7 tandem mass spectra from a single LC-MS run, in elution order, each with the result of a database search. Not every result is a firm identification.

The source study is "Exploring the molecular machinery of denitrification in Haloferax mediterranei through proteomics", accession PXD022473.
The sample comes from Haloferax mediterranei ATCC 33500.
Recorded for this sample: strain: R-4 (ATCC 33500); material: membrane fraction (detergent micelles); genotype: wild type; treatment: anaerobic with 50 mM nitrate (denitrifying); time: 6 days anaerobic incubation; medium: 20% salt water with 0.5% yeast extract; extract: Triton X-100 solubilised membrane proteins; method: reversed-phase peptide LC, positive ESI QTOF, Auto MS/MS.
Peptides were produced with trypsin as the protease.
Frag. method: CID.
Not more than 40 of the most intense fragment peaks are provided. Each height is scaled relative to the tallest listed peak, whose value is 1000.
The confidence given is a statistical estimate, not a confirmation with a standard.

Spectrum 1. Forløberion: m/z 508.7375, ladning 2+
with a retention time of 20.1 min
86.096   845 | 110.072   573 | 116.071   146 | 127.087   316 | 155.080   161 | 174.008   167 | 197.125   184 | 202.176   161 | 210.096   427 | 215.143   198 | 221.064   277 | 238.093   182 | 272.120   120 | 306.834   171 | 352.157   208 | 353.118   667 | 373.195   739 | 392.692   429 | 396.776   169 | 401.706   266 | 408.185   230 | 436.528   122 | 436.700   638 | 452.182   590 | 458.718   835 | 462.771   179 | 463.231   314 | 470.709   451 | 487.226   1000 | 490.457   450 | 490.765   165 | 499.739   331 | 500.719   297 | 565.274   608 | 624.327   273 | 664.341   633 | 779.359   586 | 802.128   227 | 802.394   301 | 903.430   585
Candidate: [Carbamyl]-GHDVTAMSR (confidence 0.85); alternatively another sequence or form (confidence 0.15)
Elemental formula: C39H65N15O15S; Mass error: +9.7 ppm
Ions assigned: y5 at 565.274, y6 +V at 664.341, y7 +D at 779.359, y8++ +H at 458.718, b2 +[Carbamyl]-GH at 238.093, b3 +D at 353.118, b4 +V at 452.182, a2 at 210.096, HDV internal at 352.157, immonium H at 110.072

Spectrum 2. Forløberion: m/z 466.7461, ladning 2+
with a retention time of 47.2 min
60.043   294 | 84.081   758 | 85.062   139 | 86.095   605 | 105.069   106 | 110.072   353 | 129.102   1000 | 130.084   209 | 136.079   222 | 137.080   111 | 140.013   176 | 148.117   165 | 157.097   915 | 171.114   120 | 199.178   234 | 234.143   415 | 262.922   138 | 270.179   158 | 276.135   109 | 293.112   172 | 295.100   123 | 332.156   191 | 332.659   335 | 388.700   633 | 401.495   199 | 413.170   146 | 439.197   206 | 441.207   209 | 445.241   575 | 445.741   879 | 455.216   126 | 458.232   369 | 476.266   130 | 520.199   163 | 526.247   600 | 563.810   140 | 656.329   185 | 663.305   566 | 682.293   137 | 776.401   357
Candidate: [Carbamyl]-LLHYESK (confidence 0.90)
Elemental formula: C42H65N11O13; Mass error: +1.4 ppm
Ions assigned: y2 +SK at 234.143, y4 +YE at 526.247, y5 +H at 663.305, y5++ at 332.156, y6++ +L at 388.700, b1 +[Carbamyl]-L at 157.097, b2 +L at 270.179, y1-NH3 at 130.084, a1 at 129.102, prec-NH3++ at 458.232, YE internal at 293.112, immonium S at 60.043, immonium K-NH3 at 84.081, immonium L/I at 86.095, immonium H at 110.072

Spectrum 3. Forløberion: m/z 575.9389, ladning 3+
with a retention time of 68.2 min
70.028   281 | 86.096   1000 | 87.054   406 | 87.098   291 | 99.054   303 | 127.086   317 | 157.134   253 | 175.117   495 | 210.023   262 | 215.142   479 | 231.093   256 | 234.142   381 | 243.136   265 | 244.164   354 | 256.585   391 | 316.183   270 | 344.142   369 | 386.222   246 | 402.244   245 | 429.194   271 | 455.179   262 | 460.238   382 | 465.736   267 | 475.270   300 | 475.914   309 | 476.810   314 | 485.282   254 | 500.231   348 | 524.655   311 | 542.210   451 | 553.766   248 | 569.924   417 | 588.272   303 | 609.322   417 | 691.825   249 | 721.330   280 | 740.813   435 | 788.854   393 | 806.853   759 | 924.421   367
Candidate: unassigned

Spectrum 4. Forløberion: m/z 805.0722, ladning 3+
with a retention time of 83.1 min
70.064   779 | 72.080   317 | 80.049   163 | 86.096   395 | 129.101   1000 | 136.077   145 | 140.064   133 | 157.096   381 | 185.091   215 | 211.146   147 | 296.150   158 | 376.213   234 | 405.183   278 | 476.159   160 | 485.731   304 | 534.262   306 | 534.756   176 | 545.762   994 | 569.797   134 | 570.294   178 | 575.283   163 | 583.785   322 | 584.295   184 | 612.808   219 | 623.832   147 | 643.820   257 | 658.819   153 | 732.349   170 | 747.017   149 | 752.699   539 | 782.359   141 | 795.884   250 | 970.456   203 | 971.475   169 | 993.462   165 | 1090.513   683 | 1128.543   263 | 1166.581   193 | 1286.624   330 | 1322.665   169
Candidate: GVPSSFAEHTLPVPFNDEEAIR via the M+1 peak (confidence 0.85); alternatively another sequence or form (confidence 0.15)
Elemental formula: C108H162N28O35
Ions assigned: y6 at 732.349, y8 +FN at 993.462, y9 +P at 1090.513, y9++ at 545.762, y11 +PV at 1286.624, y11++ at 643.820, y20++ at 1128.543, y20+++ at 752.699, b2 +GV at 157.096, b6 at 575.283, b13 at 1322.665, a2 at 129.101, PS internal at 185.091, immonium P at 70.064, immonium V at 72.080, immonium L/I at 86.096

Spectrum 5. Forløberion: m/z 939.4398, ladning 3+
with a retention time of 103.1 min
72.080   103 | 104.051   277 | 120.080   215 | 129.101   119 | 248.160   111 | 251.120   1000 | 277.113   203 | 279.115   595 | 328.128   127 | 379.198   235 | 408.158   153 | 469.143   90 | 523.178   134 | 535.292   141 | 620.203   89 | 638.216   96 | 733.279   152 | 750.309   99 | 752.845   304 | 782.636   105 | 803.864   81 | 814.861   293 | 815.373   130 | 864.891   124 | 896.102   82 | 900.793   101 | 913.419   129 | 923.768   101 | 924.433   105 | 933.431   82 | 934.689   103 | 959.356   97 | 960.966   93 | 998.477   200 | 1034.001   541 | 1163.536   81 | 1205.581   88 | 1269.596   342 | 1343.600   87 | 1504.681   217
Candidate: unidentified

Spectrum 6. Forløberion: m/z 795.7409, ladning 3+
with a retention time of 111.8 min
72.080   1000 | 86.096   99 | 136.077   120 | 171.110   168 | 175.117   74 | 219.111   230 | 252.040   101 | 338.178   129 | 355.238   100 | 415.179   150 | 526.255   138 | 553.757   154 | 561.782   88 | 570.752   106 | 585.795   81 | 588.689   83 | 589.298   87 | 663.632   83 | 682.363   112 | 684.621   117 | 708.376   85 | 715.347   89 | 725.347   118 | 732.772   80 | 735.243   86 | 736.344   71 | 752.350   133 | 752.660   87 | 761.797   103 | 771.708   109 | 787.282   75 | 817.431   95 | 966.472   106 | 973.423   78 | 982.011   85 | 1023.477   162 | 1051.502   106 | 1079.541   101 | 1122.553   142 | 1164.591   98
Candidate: AFYEQLLEGLVVGEEAK[Carbamyl]QYR (confidence 0.85); alternatively another sequence or form (confidence 0.15)
Elemental formula: C108H165N27O34; Mass error: -0.1 ppm
Ions assigned: y1 +R at 175.117, y2 +Y at 338.178, y5 +AK[Carbamyl]Q at 708.376, y7 +EE at 966.472, y8 +G at 1023.477, y9 +V at 1122.553, y9++ at 561.782, y14++ at 817.431, b2 +AF at 219.111, b6 at 752.350, b9 +LEG at 1051.502, b10 +L at 1164.591, GL internal at 171.110, VGEE internal at 415.179, immonium V at 72.080, immonium L/I at 86.096, immonium Y at 136.077

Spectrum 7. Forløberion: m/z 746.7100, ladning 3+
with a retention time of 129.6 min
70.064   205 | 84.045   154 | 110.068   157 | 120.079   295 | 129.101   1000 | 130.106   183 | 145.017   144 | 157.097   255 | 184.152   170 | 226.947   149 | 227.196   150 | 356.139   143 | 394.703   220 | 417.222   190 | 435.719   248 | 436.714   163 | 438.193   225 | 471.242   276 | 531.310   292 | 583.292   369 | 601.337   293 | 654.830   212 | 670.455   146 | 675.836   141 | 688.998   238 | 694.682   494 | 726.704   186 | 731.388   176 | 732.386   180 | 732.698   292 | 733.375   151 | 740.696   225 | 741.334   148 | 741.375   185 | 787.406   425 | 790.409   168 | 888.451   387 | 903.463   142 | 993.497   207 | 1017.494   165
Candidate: no reliable match